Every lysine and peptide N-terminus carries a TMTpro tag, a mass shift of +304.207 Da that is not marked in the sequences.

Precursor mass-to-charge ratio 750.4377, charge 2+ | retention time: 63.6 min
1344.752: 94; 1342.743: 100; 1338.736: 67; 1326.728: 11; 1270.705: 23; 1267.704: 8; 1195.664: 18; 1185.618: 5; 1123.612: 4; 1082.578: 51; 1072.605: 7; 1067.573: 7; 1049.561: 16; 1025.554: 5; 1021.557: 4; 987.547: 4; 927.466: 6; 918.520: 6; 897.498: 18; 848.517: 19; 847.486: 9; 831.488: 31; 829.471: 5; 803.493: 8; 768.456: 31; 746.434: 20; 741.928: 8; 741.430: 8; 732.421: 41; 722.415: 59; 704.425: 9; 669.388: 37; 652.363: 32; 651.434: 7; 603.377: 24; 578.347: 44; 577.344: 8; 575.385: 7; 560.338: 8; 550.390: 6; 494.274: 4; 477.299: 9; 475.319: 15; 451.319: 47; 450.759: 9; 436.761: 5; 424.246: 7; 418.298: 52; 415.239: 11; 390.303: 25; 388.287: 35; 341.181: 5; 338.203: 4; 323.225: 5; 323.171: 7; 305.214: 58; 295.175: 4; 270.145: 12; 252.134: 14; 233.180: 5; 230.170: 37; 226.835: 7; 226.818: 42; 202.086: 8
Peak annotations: y1 at 451.319, y2 at 669.388, y3 at 768.456, y4 at 897.498, y5 at 1025.554, y6 at 1082.578, b1 at 418.298, b2 at 475.319, b3 at 603.377, b4 at 732.421, b5 at 831.488, b6 at 1049.561, y2-NH3 at 652.363, a1 at 390.303, a3 at 575.385, a4 at 704.425, a5 at 803.493, a6 at 1021.557, precursor-H2O^2 at 741.430, precursor-NH3^2 at 741.928, whole tag at 305.214
Rank 1: LGQEVW[Dioxidation]K, 0.90
Mods: dioxidation on W6
Chemical formula: C56[13C]14H112N12[15N]4O19
Calculated mass: 1498.8641 Da
Matched intensity: 41%
Bond coverage: 6 of 6
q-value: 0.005
Order not shown by the fragments: none

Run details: Proteolysis: trypsin. What were the spectra measured on? Orbitrap Fusion Lumos.